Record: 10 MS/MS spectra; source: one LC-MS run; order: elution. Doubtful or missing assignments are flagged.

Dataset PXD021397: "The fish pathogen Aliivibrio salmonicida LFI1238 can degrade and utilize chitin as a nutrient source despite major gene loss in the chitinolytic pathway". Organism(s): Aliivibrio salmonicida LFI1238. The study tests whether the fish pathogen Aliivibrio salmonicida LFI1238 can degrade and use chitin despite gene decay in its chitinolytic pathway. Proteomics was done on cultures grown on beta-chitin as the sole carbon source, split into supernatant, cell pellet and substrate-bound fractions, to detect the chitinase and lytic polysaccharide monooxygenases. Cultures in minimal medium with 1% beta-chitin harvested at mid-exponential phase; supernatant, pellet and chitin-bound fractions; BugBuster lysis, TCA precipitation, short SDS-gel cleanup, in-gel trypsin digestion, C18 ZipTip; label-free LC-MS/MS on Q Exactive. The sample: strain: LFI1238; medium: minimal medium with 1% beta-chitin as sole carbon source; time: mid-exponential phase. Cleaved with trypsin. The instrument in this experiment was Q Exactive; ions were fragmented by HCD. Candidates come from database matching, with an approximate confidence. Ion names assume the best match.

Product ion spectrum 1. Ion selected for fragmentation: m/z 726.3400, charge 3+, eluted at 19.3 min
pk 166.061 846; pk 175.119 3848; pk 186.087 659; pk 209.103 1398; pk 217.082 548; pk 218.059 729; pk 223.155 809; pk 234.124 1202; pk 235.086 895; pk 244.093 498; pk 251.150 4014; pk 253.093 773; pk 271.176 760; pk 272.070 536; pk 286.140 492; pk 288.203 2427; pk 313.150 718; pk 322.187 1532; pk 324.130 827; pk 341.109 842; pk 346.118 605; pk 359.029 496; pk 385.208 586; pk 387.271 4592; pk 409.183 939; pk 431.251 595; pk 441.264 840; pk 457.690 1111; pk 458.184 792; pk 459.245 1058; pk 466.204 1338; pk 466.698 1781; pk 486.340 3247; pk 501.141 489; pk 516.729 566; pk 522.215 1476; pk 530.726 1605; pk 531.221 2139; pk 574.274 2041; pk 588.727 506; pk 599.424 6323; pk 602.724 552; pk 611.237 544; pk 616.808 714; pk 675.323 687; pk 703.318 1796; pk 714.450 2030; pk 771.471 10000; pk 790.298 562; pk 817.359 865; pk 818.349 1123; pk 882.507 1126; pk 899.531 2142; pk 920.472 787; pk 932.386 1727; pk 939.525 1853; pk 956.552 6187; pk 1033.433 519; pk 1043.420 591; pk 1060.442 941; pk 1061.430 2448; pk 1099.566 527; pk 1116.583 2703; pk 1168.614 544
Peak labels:
y1 175.119
y2 288.203
y3 387.271
y4 486.340
y5 599.424
y6 714.450
y7 771.471
y8 899.531
y9 956.552
y10 1116.583
b2 251.150
b3 322.187
b4 459.245
b5 574.274
b6 703.318
b7 817.359
b7++ 409.183
b8++ 466.204
b9 1060.442
b9++ 530.726
y2-NH3 271.176
y8-NH3 882.507
y8-H2O++ 441.264
y9-NH3 939.525
y10-NH3 1099.566
b8-NH3++ 457.690
b9-NH3 1043.420
b9-NH3++ 522.215
a2 223.155
a4 431.251
a6 675.323
int. GQ 186.087
int. HA 209.103
int. C[Carbamidomethyl]G 218.059
int. EN 244.093
int. HD 253.093
int. GDL 286.140
int. AHD 324.130
int. C[Carbamidomethyl]GQ 346.118
int. GDLV 385.208
Putative IDs: {"LHAHDENNEC[Carbamidomethyl]GQGDLVVIR picked at isotope +1": "highly likely, 90%"}
Modified residues: carbamidomethylation on C10 | Molecular formula: C89H142N30O32S | Monoisotopic mass: 2175.0127 Da | Bonds covered: 17 of 18

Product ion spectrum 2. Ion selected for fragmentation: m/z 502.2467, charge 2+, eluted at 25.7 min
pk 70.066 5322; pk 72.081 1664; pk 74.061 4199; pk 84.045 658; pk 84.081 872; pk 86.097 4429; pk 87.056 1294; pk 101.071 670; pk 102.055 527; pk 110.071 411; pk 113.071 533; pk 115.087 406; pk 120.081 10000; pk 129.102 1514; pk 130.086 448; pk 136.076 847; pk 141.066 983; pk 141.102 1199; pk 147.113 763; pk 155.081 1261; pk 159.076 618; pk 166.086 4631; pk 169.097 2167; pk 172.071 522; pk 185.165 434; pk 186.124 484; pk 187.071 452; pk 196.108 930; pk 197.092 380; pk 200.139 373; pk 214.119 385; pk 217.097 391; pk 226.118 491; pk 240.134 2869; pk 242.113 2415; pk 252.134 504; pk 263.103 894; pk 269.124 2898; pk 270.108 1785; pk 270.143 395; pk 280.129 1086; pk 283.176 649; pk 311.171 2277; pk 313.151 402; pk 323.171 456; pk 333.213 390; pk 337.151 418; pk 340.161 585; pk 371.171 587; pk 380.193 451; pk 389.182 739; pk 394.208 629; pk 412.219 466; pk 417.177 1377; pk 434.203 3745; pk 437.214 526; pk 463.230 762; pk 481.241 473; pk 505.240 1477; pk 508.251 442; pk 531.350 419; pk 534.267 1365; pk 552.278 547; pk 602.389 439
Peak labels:
y1 166.086
y2 280.129
y3 337.151
y4 434.203
y5 505.240
b2 159.076
y2-NH3 263.103
y4-NH3 417.177
b2-H2O 141.066
b3-H2O 242.113
b6-H2O 481.241
b7-H2O 552.278
int. PA-CO 141.102
int. PG 155.081
int. PA 169.097
int. GN 172.071
int. AAA 214.119
int. APG 226.118
int. PAA 240.134
int. TPA-H2O 252.134
int. PGN 269.124
int. TPA 270.143
int. PAAA 311.171
int. APGN 340.161
Imm-P 70.066
Imm-T 74.061
Imm-N 87.056
Imm-F 120.081
Putative IDs: {"GTTPAAAPGNF": "highly likely, 95%"}
Modified residues: none | Molecular formula: C44H66N12O15 | Monoisotopic mass: 1002.4771 Da | Bonds covered: 6 of 10 | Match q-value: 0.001 | Protein's organism: Aliivibrio salmonicida

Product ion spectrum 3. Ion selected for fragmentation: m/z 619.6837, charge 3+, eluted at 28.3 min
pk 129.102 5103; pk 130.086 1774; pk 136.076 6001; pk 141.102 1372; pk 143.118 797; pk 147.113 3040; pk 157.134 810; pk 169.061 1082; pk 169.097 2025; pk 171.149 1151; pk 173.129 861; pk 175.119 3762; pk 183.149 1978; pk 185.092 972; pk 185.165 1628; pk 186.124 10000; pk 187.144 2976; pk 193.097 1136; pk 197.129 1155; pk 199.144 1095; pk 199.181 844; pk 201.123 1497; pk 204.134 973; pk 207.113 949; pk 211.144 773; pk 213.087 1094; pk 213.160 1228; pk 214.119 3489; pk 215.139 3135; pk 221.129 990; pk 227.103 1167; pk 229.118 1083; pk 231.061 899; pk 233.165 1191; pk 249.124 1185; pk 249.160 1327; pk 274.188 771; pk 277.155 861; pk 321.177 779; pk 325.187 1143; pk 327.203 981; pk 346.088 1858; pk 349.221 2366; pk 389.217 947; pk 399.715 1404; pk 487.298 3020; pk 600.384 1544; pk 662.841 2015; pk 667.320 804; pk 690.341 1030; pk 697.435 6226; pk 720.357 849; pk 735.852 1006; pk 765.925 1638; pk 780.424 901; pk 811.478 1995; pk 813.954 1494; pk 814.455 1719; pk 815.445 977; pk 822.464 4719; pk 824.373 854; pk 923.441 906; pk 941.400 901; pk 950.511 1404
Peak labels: nothing assigned
Putative IDs: unassigned

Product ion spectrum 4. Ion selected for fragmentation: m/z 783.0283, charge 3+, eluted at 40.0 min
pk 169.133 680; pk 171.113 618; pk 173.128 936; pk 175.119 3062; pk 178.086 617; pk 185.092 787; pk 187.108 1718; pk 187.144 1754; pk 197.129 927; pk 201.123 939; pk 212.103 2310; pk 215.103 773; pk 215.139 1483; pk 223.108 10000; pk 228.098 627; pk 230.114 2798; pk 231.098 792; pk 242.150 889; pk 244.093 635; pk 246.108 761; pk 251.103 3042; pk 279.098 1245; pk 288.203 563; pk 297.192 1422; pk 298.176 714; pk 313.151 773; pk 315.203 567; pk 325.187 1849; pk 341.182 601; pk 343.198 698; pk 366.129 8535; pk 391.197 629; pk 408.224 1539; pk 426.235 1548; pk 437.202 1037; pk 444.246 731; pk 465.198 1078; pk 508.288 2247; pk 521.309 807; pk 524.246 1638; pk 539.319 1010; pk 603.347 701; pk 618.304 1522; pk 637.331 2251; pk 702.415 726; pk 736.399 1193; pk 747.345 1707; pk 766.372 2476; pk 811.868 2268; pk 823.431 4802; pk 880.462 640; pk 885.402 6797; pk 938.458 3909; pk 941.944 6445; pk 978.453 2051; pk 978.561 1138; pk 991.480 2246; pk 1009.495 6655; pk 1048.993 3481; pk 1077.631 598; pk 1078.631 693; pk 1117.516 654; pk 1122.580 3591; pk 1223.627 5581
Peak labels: nothing assigned
Putative IDs: no confident match
Some peaks fit a peptide that may have been co-isolated: GATITLADSVEGYIR (2+), giving y1 175.119, b3 230.114, y2 288.203, b4 343.198, b5 444.246, y4 508.288, y5 637.331, y6 736.399, y7 823.431, y8 938.458, y9 1009.495, y10 1122.580, y11 1223.627

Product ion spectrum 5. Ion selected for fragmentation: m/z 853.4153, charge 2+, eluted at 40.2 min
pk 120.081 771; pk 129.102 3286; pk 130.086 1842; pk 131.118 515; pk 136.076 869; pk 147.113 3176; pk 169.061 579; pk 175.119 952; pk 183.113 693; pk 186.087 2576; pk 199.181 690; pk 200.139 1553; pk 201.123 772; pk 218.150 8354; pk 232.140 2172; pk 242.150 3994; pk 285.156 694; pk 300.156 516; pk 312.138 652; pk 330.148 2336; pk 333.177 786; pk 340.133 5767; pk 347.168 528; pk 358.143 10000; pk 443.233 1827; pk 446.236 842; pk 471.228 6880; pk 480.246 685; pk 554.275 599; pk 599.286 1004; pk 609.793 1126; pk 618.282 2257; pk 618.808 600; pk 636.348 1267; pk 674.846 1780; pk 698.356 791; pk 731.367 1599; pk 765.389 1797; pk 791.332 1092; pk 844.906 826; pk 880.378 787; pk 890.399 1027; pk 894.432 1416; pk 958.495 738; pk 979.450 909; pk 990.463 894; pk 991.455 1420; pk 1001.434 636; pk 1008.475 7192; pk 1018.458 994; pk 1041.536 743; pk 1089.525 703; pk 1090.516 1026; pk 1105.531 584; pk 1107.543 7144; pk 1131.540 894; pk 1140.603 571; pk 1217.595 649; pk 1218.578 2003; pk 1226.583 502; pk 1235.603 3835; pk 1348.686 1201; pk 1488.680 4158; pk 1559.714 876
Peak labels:
y1 175.119
y2 232.140
y3 347.168
y4 446.236
y6 618.282
y7 731.367
y9 958.495
y10 1105.531
b2 186.087
b3 285.156
y10-CH4SO 1041.536
y11-CH4SO 1140.603
b2-NH3 169.061
Putative IDs: {"ANVSEVM[Oxidation]NLIGDVDGR picked at isotope +1": "highly likely, 90%"}
Modified residues: oxidation on M7 | Molecular formula: C69H117N21O27S | Monoisotopic mass: 1703.8148 Da | Bonds covered: 10 of 15

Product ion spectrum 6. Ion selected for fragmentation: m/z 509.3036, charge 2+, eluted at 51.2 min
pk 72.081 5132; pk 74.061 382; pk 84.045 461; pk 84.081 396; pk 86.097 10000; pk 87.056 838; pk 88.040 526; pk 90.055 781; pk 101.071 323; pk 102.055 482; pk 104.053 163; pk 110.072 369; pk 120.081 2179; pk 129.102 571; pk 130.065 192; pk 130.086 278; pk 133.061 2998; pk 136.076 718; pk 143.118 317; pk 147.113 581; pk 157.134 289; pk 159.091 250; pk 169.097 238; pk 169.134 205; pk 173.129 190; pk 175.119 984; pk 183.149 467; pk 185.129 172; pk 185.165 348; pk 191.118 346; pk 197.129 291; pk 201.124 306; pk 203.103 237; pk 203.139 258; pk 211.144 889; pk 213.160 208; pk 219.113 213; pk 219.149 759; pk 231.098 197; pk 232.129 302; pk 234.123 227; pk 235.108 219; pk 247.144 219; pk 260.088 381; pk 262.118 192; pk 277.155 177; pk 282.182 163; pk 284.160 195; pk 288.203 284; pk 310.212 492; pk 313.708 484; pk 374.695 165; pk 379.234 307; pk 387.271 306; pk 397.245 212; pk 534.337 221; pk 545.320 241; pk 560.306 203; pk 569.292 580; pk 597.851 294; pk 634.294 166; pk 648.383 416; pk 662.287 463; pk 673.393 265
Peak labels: nothing assigned
Putative IDs: no confident match

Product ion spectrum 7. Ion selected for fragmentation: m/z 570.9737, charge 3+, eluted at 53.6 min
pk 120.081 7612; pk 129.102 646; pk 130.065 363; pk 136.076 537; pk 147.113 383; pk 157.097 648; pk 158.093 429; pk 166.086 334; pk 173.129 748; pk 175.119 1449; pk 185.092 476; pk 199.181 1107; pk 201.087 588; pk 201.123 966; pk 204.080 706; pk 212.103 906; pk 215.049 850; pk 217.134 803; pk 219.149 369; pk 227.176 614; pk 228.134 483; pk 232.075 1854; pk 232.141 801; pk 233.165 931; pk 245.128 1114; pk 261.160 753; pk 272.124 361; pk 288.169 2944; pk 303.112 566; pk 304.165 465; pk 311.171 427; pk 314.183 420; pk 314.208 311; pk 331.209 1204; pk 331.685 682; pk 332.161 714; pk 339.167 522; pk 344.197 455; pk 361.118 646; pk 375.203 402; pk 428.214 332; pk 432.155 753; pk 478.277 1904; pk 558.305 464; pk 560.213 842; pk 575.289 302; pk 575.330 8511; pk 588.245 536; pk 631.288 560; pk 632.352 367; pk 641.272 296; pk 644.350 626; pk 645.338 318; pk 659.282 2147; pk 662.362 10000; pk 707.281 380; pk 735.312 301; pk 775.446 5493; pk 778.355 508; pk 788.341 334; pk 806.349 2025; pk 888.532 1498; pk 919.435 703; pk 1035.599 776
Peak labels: nothing assigned
Putative IDs: not identified

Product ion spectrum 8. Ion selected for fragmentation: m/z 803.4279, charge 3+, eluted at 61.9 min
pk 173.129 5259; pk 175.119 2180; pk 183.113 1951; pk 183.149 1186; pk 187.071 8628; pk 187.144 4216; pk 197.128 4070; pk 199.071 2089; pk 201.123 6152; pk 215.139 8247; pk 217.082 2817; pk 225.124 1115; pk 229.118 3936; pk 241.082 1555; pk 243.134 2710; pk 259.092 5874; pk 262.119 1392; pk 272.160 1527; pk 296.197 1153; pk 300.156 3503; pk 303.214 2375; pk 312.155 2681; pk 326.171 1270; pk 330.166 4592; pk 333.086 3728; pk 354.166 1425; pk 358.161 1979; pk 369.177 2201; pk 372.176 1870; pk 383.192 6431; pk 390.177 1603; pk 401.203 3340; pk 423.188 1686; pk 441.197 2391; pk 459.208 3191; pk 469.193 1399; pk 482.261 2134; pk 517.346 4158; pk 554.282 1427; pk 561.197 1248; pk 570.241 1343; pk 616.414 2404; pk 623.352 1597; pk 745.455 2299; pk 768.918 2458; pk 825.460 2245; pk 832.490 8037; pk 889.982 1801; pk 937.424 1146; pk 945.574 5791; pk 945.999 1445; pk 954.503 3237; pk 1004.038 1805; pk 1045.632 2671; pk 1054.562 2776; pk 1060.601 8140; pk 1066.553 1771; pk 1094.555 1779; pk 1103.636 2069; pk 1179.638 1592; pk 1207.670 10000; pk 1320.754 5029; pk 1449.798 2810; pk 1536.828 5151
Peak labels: nothing assigned
Putative IDs: none found

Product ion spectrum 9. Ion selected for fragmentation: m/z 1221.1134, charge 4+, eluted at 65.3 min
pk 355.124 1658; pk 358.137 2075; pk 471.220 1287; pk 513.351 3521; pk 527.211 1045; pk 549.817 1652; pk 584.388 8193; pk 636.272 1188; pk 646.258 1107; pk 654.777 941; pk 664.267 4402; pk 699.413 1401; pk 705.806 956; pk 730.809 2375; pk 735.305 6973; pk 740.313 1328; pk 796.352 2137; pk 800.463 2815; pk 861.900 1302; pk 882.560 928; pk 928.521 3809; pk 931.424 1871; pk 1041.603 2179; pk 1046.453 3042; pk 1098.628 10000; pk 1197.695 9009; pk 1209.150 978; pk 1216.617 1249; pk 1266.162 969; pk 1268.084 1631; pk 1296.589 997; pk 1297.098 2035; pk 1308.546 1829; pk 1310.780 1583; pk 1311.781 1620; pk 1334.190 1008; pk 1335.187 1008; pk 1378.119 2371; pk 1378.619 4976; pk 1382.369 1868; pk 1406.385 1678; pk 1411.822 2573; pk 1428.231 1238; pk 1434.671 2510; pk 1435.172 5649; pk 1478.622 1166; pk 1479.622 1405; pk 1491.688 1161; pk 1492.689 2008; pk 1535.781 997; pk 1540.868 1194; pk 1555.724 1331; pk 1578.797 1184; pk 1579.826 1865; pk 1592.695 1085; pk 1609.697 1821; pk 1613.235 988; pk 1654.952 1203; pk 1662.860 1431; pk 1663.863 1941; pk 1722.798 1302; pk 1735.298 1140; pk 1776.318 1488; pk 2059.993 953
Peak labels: nothing assigned
Putative IDs: no confident match

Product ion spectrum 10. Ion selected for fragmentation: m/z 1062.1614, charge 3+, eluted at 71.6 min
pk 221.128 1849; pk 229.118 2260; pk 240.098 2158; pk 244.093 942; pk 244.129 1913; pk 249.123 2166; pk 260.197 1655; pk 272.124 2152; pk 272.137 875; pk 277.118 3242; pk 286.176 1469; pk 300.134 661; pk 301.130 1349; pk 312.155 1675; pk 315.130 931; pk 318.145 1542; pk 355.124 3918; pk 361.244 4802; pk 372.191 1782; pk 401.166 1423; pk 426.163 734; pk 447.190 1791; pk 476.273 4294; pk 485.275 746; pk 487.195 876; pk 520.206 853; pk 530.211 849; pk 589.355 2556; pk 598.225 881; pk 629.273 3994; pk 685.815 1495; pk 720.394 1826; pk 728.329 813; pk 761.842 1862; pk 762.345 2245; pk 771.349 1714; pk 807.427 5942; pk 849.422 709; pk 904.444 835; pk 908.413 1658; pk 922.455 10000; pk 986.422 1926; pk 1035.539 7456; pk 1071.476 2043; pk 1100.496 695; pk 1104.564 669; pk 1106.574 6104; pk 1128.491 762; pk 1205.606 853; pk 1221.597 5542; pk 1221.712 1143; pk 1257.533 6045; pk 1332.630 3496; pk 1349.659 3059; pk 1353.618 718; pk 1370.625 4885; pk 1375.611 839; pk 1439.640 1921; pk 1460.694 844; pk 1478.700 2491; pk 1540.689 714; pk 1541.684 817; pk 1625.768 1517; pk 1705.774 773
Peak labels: nothing assigned
Putative IDs: unknown